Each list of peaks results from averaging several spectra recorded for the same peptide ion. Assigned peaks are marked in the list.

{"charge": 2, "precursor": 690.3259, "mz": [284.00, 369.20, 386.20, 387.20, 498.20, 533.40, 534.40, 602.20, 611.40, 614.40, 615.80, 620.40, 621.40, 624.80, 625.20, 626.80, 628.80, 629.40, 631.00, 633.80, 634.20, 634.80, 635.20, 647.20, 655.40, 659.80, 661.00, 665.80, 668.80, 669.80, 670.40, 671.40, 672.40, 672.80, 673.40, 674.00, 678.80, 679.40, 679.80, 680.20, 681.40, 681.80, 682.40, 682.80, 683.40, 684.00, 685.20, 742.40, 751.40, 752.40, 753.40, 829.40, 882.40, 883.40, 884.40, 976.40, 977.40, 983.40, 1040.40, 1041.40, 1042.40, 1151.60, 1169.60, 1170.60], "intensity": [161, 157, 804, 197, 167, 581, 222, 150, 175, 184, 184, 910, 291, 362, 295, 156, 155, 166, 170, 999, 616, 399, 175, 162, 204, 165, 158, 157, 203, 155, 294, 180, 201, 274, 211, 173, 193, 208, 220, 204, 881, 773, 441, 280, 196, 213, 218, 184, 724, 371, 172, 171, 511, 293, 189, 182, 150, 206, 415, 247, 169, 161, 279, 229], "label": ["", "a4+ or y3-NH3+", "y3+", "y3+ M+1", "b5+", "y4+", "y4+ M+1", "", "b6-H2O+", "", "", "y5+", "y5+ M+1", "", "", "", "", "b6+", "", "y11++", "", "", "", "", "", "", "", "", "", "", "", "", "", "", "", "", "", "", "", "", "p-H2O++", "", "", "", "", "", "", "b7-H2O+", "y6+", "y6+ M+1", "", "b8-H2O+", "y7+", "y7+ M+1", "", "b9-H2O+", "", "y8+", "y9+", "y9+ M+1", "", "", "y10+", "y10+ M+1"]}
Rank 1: LPEGTMMSFPNR (99%)
Mods: none | Matched intensity: 50%

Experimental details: Sample source (organism): Danio rerio. The peptide ions were fragmented by CID. Low-resolution MS/MS; allow 0.5 m/z on fragment masses.